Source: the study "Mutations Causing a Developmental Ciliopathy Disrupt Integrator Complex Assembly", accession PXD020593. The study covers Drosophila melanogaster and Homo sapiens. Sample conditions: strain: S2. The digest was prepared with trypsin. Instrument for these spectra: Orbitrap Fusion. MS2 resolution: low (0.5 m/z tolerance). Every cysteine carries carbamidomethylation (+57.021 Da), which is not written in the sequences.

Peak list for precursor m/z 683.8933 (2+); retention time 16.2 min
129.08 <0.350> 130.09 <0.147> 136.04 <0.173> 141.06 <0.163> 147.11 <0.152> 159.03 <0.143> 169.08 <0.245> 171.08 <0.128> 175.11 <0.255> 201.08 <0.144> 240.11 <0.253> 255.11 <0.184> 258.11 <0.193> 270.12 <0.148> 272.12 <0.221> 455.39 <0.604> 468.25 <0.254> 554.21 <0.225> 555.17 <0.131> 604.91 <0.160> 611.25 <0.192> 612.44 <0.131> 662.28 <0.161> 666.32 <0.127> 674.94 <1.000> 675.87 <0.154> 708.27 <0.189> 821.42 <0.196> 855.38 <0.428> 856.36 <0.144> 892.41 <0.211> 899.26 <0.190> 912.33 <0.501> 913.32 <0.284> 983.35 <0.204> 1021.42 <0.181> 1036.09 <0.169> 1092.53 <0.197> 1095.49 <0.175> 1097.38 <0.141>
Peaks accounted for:
- 175.11: y1+ +R
- 272.12: y2+ +P
- 468.25: y4+ +PV
- 455.39: y8++
- 604.91: y11++ +VAE
- 159.03: b2+ +AS
- 258.11: b3+ +V
- 1095.49: b11+
- 255.11: y2-NH3+
- 821.42: y7-NH3+
- 1092.53: y10-NH3+
- 141.06: b2-H2O+
- 240.11: b3-H2O+
- 674.94: precursor-H2O++
Assignment: ASVAEAITRPVPR, very strong, 99%
PTMs: none; Calculated mass: 1365.7728 Da; Error: -0.6 ppm; Share of listed intensity explained: 43%; Bonds covered: 6 of 12; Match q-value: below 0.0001; Protein match: non-specific serine/threonine protein kinase (msn, Q9W002); Observed mass: 1365.772 Da